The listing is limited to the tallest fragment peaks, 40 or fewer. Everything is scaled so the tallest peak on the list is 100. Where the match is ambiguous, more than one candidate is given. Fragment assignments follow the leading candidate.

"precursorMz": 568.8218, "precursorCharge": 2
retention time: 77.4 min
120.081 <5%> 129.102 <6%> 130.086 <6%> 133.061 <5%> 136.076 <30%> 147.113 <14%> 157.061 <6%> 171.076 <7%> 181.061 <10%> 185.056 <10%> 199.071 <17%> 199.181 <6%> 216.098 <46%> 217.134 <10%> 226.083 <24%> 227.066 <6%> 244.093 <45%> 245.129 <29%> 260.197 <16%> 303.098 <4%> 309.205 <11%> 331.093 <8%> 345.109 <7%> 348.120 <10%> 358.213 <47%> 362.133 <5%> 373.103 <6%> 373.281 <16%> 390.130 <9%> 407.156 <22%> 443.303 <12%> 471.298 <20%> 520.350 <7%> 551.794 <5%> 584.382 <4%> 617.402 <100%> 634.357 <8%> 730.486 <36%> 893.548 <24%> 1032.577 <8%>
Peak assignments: 147.113 -> y1 +K, 260.197 -> y2 +L, 373.281 -> y3 +L, 520.350 -> y4 +F, 617.402 -> y5 +P, 309.205 -> y5^2, 730.486 -> y6 +L, 893.548 -> y7 +Y, 244.093 -> b2 +NE, 407.156 -> b3 +Y, 129.102 -> y1-H2O, 130.086 -> y1-NH3, 226.083 -> b2-H2O, 227.066 -> b2-NH3, 390.130 -> b3-NH3, 216.098 -> a2, 217.134 -> internal PF-CO, 245.129 -> internal PF, 358.213 -> internal LPF, 471.298 -> internal LPFL, 120.081 -> immonium F, 136.076 -> immonium Y
Best hit: NEYLPFLLK
Est. probability: 99%
Runners-up: none
Mods: none | Monoisotopic mass: 1135.6277 Da | Precursor error: +1.1 ppm | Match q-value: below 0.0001 | Protein match: Autophagy protein 5 (EHI_022880, C4LUK1) | Position in protein: 45-53 | Observed mass: 1135.629 Da

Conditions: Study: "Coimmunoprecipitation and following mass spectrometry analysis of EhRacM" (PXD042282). The sample analysed here came from Entamoeba histolytica HM-1:IMSS. Experimental condition: strain: HM-1:IMSS; material: trophozoites; genotype: HA-EhRacM overexpression; treatment: DSP crosslinking; medium: BIS medium; extract: anti-HA co-immunoprecipitation eluate. The proteins had been digested by trypsin. Mass spectrometer used: Orbitrap Fusion Lumos.